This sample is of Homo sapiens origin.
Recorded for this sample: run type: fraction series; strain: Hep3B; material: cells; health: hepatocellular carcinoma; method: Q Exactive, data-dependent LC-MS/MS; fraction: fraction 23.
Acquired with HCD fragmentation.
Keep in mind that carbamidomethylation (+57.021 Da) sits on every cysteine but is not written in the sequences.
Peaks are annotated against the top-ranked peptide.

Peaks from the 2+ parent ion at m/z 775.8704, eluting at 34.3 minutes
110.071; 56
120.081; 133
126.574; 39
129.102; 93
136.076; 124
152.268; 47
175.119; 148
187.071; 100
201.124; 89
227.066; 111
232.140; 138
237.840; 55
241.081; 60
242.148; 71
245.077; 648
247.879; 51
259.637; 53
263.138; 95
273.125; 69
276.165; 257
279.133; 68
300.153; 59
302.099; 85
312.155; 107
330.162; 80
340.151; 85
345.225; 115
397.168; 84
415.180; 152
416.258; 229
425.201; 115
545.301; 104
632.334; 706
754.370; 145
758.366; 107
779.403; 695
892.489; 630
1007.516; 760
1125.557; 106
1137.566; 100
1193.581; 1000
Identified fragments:
120.081,imm. F
175.119,y1
187.071,int GE
227.066,b2-H2O
232.140,y2
242.148,int ALG
245.077,b2
300.153,int IGE
302.099,int GED
330.162,a3
340.151,b3-H2O
345.225,y3
397.168,b4-H2O
415.180,b4
416.258,y4
545.301,y5
632.334,y6
779.403,y7
892.489,y8
1007.516,y9
1193.581,y11
Hits:
* EDIGEDLFSEALGR	very high, 99%
Chemical formula: C66H103N17O26
Calculated mass: 1549.7260 Da
Share of listed intensity explained: 77%